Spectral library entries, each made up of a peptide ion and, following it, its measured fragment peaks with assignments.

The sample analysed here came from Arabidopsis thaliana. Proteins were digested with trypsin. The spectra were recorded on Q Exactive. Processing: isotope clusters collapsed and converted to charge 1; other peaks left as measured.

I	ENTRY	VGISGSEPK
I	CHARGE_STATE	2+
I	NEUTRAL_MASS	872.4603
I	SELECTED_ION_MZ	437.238
mass, I, Annotation
129.101, 10, a2
130.086, 1, y1-NH3
136.075, 3, 
143.117, 8, internal-GI-CO
147.112, 5, y1
157.096, 9, b2
161.091, 2, 
171.112, 4, internal-GI
171.148, 1, 
173.127, 2, internal-IS-CO
175.118, 6, 
183.111, 1, internal-IS-H2O
185.164, 6, 
197.127, 2, 
201.122, 15, internal-IS
210.949, 2, 
213.158, 2, 
215.137, 2, 
218.149, 2, 
226.153, 7, y2-H2O
244.091, 1, 
244.164, 48, y2
249.143, 1, 
258.143, 2, internal-GIS
270.179, 2, b3
274.185, 1, 
300.674, 1, 
303.176, 6, 
355.194, 5, y3-H2O
359.191, 1, y7++
361.135, 2, internal-SGSE
402.242, 1, 
428.232, 1, precursor-H2O++
460.239, 4, y4
471.413, 2, 
485.660, 1, 
497.280, 4, 
517.258, 24, y5
519.249, 1, 
530.302, 2, 
531.239, 2, 
554.301, 13, 
586.280, 1, y6-H2O
604.289, 100, y6
631.334, 1, 
632.334, 4, 
645.325, 7, 
661.350, 7, 
673.357, 2, 
685.337, 9, 
699.366, 2, y7-H2O
717.372, 20, y7
756.383, 4, y8-H2O
774.393, 82, y8
Confidence: 0.99

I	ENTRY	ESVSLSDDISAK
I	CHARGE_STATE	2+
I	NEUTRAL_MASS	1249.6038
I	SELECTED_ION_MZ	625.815
mass, I, Annotation
120.080, 10, 
129.102, 20, y1-H2O
130.086, 7, y1-NH3
130.251, 3, 
132.189, 3, 
136.075, 8, 
141.102, 5, 
147.112, 8, y1
148.452, 3, 
155.081, 5, 
159.112, 7, 
159.647, 3, 
162.756, 3, 
167.146, 5, 
168.410, 3, 
171.112, 3, 
171.149, 3, 
173.128, 13, 
175.118, 7, 
183.112, 4, 
199.071, 23, b2-H2O
201.087, 3, 
201.122, 13, y2-NH3
209.969, 4, 
215.138, 8, 
217.081, 24, b2
238.255, 4, 
244.868, 4, 
260.107, 5, 
262.419, 4, 
282.549, 5, 
293.911, 5, 
298.139, 5, b3-H2O
305.181, 29, y3
305.404, 4, 
338.353, 5, 
350.755, 5, 
353.156, 24, 
367.159, 14, 
379.207, 4, 
406.607, 5, 
418.264, 9, y4
463.265, 17, 
463.301, 5, 
482.945, 5, 
520.275, 9, 
533.292, 8, y5
558.567, 9, 
610.672, 5, 
664.367, 13, 
668.437, 5, 
735.350, 100, y7
757.436, 5, 
848.436, 45, y8
850.431, 8, 
867.558, 6, 
867.636, 5, 
907.371, 6, 
935.462, 83, y9
1034.531, 10, y10
1063.490, 43, 
1158.781, 6, 
1277.564, 6, 
Confidence: 0.90